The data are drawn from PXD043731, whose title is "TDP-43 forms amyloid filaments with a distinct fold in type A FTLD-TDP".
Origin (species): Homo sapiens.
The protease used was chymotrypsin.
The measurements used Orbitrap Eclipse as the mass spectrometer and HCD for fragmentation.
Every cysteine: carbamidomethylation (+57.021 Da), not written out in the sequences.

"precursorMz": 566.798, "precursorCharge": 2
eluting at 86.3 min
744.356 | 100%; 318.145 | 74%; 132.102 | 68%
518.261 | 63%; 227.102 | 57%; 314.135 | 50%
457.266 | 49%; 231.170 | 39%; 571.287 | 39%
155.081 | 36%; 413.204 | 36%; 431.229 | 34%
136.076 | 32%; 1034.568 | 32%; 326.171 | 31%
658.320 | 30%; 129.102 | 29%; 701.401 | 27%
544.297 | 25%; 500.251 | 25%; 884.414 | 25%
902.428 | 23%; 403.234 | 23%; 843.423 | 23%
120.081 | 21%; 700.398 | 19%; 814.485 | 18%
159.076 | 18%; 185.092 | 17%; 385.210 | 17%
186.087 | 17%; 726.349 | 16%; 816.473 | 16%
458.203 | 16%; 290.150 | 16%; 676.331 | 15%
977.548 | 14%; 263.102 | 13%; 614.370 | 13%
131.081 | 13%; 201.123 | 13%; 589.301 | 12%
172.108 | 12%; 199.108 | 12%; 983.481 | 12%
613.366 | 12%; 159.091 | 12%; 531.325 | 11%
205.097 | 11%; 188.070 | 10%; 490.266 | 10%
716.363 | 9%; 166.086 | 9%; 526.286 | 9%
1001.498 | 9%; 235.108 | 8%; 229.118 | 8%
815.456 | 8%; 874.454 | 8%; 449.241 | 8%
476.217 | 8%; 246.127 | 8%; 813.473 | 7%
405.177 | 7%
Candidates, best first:
- GTPGYLSPEVL	fairly high
- TPNYLSPEVL	very low
Another sequence also explains some of the peaks.
Calculated mass: 1131.5812 Da; Bonds covered: 6 of 10; Measured neutral mass: 1131.581 Da
Labelled peaks (first sequence): y1 (132.10) | y2 (231.17) | y4 (457.27) | y5 (544.30) | b2 (159.08) | b5 (476.22) | b6 (589.30) | b7 (676.33) | b9 (902.43) | b10 (1001.50) | y5-H2O (526.29) | b5-H2O (458.20) | b6-H2O (571.29) | b7-H2O (658.32) | b9-H2O (884.41) | b10-H2O (983.48) | a2 (131.08) | SPE internal (314.14) | PGY internal (318.15) | PEV internal (326.17) | SPEV internal (413.20) | PGYL internal (431.23) | PGYLS internal (518.26) | Y immonium (136.08)